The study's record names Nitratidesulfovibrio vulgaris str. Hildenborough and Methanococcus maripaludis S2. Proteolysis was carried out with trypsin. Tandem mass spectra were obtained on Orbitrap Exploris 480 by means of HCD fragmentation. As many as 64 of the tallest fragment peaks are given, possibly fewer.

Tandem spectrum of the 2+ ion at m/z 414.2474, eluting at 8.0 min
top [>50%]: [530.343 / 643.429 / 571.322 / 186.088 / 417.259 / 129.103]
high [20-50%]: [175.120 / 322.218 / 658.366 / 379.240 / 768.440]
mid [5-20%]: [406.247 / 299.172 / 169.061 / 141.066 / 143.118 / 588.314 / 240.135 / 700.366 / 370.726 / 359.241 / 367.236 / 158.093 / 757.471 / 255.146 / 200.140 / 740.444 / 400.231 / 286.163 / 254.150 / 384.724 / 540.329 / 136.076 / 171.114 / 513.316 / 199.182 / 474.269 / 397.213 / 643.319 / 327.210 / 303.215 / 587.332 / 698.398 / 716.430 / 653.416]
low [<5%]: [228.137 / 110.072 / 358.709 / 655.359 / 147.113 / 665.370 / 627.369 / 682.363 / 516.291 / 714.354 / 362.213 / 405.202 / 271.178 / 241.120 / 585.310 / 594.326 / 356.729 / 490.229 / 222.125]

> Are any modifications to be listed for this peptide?
Modifications to report: none.

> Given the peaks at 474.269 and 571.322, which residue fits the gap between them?
Observed 97.053, residue mass 97.053, matched to proline (P).

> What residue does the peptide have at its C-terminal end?
Arginine, R.

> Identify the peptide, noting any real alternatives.
1) KQPELGR | 85%

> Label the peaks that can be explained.
158.093 (y1-NH3) | 175.120 (y1) | 240.135 (b2-NH3) | 286.163 (y5++) | 474.269 (y4) | 571.322 (y5) | 682.363 (y6-NH3)

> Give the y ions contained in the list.
y1, y4 and y5.

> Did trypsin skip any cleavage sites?
The chain stayed uncut after K1, which makes 1.